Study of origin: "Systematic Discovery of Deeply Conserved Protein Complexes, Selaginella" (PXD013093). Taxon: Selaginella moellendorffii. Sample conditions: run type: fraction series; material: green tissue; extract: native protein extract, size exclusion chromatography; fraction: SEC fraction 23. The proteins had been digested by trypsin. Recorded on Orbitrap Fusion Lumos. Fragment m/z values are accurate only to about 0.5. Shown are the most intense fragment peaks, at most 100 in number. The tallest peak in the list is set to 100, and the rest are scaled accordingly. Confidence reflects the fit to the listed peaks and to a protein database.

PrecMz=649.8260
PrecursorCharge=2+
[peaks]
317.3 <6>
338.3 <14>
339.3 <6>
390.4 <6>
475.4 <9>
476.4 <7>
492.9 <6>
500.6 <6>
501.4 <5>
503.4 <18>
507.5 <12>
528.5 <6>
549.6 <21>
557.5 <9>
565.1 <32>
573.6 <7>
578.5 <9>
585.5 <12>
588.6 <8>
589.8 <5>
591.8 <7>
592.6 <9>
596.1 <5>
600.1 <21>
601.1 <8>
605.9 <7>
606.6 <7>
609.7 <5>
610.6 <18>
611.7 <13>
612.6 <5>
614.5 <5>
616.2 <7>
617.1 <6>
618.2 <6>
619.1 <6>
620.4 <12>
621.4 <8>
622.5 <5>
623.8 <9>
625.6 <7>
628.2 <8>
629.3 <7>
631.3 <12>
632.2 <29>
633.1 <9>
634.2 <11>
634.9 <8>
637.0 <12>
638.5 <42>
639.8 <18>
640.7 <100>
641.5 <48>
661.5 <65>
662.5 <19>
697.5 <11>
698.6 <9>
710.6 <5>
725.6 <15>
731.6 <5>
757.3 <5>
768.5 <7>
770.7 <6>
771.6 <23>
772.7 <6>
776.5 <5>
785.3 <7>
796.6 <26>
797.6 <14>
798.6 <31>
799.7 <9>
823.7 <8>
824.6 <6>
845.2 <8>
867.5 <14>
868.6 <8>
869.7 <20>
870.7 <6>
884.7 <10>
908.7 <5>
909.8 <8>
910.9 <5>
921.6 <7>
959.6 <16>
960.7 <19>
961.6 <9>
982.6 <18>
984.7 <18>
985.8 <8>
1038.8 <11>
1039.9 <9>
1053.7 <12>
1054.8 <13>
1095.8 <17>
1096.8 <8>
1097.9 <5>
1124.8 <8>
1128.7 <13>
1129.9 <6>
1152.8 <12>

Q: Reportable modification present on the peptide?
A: No, there is none to report.

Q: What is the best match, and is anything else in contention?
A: AVDELMHGEIGK
Est. probability: 99%

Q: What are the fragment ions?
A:
317.3	y3
503.4	y5
771.6	y7
884.7	y8
507.5	y9++
1128.7	y10
565.1	y10++
614.5	y11++
528.5	b5
796.6	b7
982.6	b9
1095.8	b10
1152.8	b11
772.7	y7 iso1
797.6	b7 iso1
1096.8	b10 iso1
1129.9	y10 iso1

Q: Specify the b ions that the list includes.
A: b5, b7, b9, b10 and b11.

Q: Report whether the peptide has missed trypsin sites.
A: Zero missed sites.